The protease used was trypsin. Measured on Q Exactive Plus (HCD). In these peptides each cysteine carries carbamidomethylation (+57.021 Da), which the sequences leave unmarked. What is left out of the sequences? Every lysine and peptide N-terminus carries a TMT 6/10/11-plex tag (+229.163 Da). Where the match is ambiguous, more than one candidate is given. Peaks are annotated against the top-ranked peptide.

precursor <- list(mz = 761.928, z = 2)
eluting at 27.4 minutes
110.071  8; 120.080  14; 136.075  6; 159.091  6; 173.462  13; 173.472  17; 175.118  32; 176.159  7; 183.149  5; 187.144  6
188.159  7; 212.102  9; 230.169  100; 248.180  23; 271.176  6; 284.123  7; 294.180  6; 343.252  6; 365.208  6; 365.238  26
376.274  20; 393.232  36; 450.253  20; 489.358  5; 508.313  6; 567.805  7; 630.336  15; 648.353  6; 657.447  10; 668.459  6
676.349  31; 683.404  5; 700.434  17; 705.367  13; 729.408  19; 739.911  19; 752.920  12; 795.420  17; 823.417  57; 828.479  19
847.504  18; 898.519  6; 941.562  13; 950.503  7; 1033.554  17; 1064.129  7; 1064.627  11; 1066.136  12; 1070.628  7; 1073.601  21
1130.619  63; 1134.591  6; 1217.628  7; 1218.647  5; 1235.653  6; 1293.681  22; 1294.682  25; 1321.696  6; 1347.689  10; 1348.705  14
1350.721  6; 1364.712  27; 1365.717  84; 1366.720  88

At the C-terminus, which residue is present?
Arginine, i.e. R.

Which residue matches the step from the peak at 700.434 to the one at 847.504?
The step is 147.070; phenylalanine (F) has residue mass 147.068 and matches it.

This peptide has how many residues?
A total of 11 residues.

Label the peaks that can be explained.
* 175.118 = y1 +R
* 700.434 = y6
* 847.504 = y7 +F
* 1073.601 = y9 +PE
* 1130.619 = y10 +G
* 393.232 = b1 +Y
* 450.253 = b2 +G
* 676.349 = b4 +PE
* 823.417 = b5 +F
* 1033.554 = b7 +PL
* 1134.591 = b8 +T
* 1235.653 = b9 +T
* 271.176 = y2-NH3
* 683.404 = y6-NH3
* 1217.628 = b9-H2O
* 365.238 = a1
* 648.353 = a4
* 795.420 = a5
* 752.920 = precursor-H2O 2+
* 284.123 = internal GPE
* 120.080 = Imm-F
* 136.075 = Imm-Y
* 230.169 = whole tag

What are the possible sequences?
{"YGPEFPLTTIR": "99%"}

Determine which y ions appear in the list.
y1, y6, y7, y9 and y10.

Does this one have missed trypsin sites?
Zero.